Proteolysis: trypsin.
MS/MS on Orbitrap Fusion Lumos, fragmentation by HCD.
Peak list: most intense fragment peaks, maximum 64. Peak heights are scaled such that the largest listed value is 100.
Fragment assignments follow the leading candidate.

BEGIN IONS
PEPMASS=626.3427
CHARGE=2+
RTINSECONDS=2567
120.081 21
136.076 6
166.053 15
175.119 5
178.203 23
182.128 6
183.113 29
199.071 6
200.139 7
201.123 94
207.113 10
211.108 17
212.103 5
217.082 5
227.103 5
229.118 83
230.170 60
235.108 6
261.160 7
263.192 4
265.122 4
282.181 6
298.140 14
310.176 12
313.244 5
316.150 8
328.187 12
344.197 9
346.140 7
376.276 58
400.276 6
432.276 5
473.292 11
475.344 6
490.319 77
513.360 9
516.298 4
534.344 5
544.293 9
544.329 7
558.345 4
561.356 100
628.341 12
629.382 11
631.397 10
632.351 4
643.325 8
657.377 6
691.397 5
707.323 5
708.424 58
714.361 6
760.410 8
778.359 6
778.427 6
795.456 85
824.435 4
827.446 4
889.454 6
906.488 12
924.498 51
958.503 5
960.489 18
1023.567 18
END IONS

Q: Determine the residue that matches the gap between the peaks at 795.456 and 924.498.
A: gap=129.042; residue=glutamate (E); residue mass=129.043

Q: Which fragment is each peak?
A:
y3+ 561.356
a2+ 201.123
y5+ 795.456
b2+ 229.118
y2+ 490.319
intact tag 230.170
y4+ 708.424
y1+ 376.276
y6+ 924.498
imm. F 120.081
y7+ 1023.567
b2-H2O+ 211.108
internal-VES-H2O 298.140
b3+ 328.187
y6-H2O+ 906.488
b3-H2O+ 310.176
y2-NH3+ 473.292
internal-SF-CO 207.113
internal-VES 316.150
y3-NH3+ 544.329
internal-ES-H2O 199.071
y5-NH3+ 778.427
internal-SF 235.108
internal-ES 217.082
y4-NH3+ 691.397

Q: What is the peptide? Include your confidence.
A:
- EVVESFANK[TMT6plex]	high, 99%

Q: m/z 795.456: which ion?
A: m/z 795.456 is assigned as y5+, that is, the last 5 residues (SFANK), charge 1+.

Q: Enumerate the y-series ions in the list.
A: y1, y2, y3, y4, y5, y6 and y7.

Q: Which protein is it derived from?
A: E3 SUMO-protein ligase RanBP2 (Ranbp2, Q9ERU9), residues 371 to 379.